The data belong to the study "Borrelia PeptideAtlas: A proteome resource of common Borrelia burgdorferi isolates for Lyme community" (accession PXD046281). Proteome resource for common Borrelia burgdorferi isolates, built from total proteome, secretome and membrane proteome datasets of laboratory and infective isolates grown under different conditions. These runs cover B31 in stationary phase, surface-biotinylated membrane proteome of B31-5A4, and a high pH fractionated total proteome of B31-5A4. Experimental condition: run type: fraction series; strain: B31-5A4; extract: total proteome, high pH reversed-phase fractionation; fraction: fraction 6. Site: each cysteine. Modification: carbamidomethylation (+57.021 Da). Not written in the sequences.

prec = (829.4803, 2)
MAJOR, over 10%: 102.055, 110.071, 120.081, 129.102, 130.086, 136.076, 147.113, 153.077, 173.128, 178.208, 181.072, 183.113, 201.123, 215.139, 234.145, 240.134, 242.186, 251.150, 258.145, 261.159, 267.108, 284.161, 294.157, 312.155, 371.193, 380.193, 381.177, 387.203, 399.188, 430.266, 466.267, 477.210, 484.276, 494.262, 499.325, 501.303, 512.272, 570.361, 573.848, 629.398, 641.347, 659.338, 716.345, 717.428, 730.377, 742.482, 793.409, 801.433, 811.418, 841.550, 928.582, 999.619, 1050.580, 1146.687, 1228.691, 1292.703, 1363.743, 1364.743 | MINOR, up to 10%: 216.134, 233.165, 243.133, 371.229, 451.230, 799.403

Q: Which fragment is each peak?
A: immonium E (102.055); immonium F (120.081); y1-H2O (129.102); y1-NH3 (130.086); y1 (147.113); internal SI-CO (173.128); internal SI-H2O (183.113); internal SI (201.123); y2-H2O (216.134); internal LF-CO (233.165); y2 (234.145); internal ASV-H2O (240.134); internal LK (242.186); internal ASV (258.145); internal LF (261.159); a3 (284.161); b3 (312.155); a4 (371.193); internal ASVL (371.229); b4-H2O (381.177); b4 (399.188); y4 (430.266); y5-NH3 (484.276); b5-H2O (494.262); y5 (501.303); b5 (512.272); y11++ (573.848); y6 (629.398); b6 (659.338); b7 (730.377); y7 (742.482); b8-H2O (799.403); y8 (841.550); y9 (928.582); y10 (999.619); y11 (1146.687); b12 (1228.691)

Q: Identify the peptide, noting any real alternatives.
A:
1. [Glu->pyro-Glu]-ESISLFASVLKAPVSK, probability 0.95

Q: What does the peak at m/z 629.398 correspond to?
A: m/z: 629.398 | Ion: y6 | Description: the last 6 residues (KAPVSK), charge 1+

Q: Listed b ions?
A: b3, b4, b5, b6, b7 and b12.

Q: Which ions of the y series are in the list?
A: y1, y2, y4, y5, y6, y7, y8, y9, y10 and y11.

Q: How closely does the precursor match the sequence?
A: Taking 829.4798 as the calculated m/z, the error equals +0.6 ppm.